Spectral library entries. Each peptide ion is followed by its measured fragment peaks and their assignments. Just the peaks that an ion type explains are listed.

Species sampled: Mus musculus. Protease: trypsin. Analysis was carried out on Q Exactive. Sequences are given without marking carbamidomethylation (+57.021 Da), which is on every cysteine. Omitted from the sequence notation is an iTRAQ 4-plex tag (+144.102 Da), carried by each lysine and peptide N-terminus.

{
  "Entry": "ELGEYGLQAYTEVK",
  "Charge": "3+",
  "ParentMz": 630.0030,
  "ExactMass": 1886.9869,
  "mzs": [101.071,136.076,143.118,145.108,171.113,172.108,200.103,203.103,207.113,213.087,231.097,235.107,237.123,242.150,246.157,247.108,265.118,274.152,291.215,387.236,390.283,444.258,482.766,501.315,519.326,545.306,573.300,602.367,620.374,708.369,718.353,736.364,765.433,775.375,783.437,793.385,836.466,854.474,878.475,906.470,965.507,982.535,1034.526,1105.565],
  "intensities": [78,440,46,68,24,30,30,30,50,22,58,23,33,45,32,48,35,110,503,86,505,102,27,118,188,85,474,28,388,65,21,190,43,55,228,1000,33,155,70,208,32,24,110,50],
  "ion": ["imm. Q","imm. Y","internal LG-CO","tag ion","internal LG","internal QA-CO","internal QA","internal TE-CO","internal AY-CO","internal TE-H2O","internal TE","internal AY","internal YT-CO","internal LQ","a1","internal YT-H2O","internal YT","b1","y1","b2","y2","b3","y7-H2O++","y3-H2O","y3","a4","b4","y4-H2O","y4","a5","b5-H2O","b5","y5-H2O","b6-H2O","y5","b6","y6-H2O","y6","a7","b7","y7-NH3","y7","b8","b9"]
}
How sure: secure, 99%

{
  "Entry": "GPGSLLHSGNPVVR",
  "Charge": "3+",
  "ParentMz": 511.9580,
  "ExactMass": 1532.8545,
  "mzs": [110.071,145.108,158.092,175.119,202.129,356.205,403.736,424.229,425.227,433.233,443.237,453.282,470.308,505.956,528.327,532.784,538.311,556.321,641.369,669.407,728.405,865.464,978.548],
  "intensities": [849,797,191,552,65,63,85,96,242,152,293,93,213,72,160,159,372,477,347,363,1000,352,81],
  "ion": ["imm. H","tag ion","y1-NH3","y1","b1","b3","b7++","y8-H2O++","b4-H2O","y8++","b4","y4-NH3","y4","p-H2O+++","a5","b10++","b5-H2O","b5","y6","b6","y7","y8","y9"]
}
How sure: secure, 99%

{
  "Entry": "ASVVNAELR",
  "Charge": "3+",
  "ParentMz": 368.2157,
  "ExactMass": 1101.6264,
  "mzs": [102.055,112.087,145.108,158.092,173.092,175.119,186.087,188.151,201.087,216.146,271.176,275.183,285.168,288.203,303.178,315.130,374.252,384.236,399.234,402.247,417.245,488.283,501.315,585.299,602.325,615.357],
  "intensities": [104,50,315,349,62,792,98,117,70,309,242,111,261,888,777,97,633,333,114,1000,212,246,127,350,305,60],
  "ion": ["imm. E","imm. R-NH3","tag ion","y1-NH3","internal AE-CO","y1","internal NA","a1","internal AE","b1","y2-NH3","a2","b2-H2O","y2","b2","internal NAE","a3","b3-H2O","y3-H2O","b3","y3","y4","b4","y5-NH3","y5","b5"]
}
How sure: secure, 99%